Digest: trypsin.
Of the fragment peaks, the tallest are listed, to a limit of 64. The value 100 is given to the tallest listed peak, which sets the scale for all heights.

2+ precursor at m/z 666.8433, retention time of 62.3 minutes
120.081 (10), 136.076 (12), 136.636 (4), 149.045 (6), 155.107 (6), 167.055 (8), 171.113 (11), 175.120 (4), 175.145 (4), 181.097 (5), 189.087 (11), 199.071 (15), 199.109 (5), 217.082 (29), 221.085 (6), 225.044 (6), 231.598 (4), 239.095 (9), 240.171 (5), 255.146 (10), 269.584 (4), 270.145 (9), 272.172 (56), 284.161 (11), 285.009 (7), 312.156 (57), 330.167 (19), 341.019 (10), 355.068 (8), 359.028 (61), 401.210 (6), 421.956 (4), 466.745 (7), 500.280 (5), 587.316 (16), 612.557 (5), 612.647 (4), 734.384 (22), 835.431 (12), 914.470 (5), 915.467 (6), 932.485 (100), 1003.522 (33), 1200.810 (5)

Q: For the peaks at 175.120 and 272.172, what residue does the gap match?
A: They sit 97.052 apart, and that matches proline (P) (residue mass 97.053).

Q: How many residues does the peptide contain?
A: 12 residues.

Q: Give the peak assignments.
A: 120.081 imm(F), 171.113 int(PT-CO), 175.120 y1, 181.097 int(PT-H2O), 189.087 a2, 199.071 b2-H2O, 199.109 int(PT), 217.082 b2, 255.146 y2-NH3, 270.145 int(APT), 272.172 y2, 312.156 b3-H2O, 330.167 b3, 466.745 y8(2+), 500.280 y4, 587.316 y5, 734.384 y6, 835.431 y7, 914.470 b9-H2O, 915.467 b9-H2O isotope, 1003.522 y9

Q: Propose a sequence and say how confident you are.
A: DTIAPTFSVEPR
Match probability: 0.99
Could also be: n/a

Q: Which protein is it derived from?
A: Cadherin domain-containing protein (PTSG_08193, F2UI97, Salpingoeca rosetta), residues 3458 to 3469.

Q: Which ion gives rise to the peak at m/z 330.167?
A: m/z 330.167 is b3: the first 3 residues (DTI), charge 1+.

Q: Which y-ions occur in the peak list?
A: y1, y2, y4, y5, y6, y7, y8 and y9.

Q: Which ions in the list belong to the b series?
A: b2 and b3.